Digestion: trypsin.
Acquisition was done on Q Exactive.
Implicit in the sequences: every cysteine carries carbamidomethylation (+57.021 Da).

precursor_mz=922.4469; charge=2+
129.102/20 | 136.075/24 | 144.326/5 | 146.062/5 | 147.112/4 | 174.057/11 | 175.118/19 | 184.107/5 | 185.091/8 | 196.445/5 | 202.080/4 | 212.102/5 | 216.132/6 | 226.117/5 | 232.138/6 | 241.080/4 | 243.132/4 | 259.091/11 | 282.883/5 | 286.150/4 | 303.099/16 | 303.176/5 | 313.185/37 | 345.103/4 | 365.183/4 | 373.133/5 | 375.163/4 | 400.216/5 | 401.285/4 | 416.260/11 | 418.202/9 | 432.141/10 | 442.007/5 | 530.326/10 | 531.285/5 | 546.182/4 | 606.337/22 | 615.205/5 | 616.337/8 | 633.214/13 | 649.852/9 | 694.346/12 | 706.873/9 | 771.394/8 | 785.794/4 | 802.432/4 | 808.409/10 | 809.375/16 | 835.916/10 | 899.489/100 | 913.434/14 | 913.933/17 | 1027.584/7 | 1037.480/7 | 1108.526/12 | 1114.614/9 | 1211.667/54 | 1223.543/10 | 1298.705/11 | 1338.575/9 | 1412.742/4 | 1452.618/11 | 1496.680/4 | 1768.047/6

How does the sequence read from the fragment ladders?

In neutral form, the 2+ precursor at m/z 922.4469 has a mass of 1842.879 Da.

y series read C-terminus first; origin at water plus a proton (19.018):
y1 175.118: +156.100 = R
y2 232.138: +57.020 = G
y3 303.176: +71.038 = A
y4 416.260: +113.084 = L/I
y6 616.337: +200.077 = a mass that would fit A + E
y 802.432: +186.095 = a mass that would fit W, or S + V
y 899.489: +97.057 = P
y 1027.584: +128.095 = K
y 1114.614: +87.030 = S
y 1211.667: +97.053 = P
y 1298.705: +87.038 = S
y 1412.742: +114.037 = N
From the final y ion to the full peptide (MH+): 431.14 = unidentified residues

Start at 1.007 (a proton) and follow the b series from the N-terminus:
b1 174.057: +173.050 = M with the terminal +42.01
b2 303.099: +129.042 = E
b3 432.141: +129.042 = E
b4 546.182: +114.041 = N
b5 633.214: +87.032 = S

These singly charged ions give only part of the sequence: [Acetyl]-MEENSPSKP(186.095 Da)(200.077 Da)LAGR. L stands for leucine or isoleucine, which have the same mass.

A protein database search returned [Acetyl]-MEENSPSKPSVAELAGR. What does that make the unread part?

186.095 = SV (calculated 186.100)
200.077 = AE (calculated 200.080)
Calculated mass 1842.878 Da; observed 1842.879 Da.

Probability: 99%
Annotated peaks: 146.062 -> a1; 174.057 -> b1; 175.118 -> y1; 185.091 -> internal-SP; 202.080 -> internal-NS; 216.132 -> internal-SK; 232.138 -> y2; 241.080 -> internal-EE-H2O; 243.132 -> internal-EL; 259.091 -> internal-EE; 286.150 -> y3-NH3; 303.099 -> b2; 303.176 -> y3; 313.185 -> internal-PSK; 373.133 -> internal-EEN; 400.216 -> internal-SPSK; 416.260 -> y4; 432.141 -> b3; 546.182 -> b4; 606.337 -> y12++; 615.205 -> b5-H2O; 616.337 -> y6; 633.214 -> b5; 649.852 -> y13++; 706.873 -> y14++; 771.394 -> y15++; 802.432 -> y8; 835.916 -> y16++; 899.489 -> y9; 913.434 -> prec-H2O++; 913.933 -> prec-NH3++; 1027.584 -> y10; 1114.614 -> y11; 1211.667 -> y12; 1298.705 -> y13; 1412.742 -> y14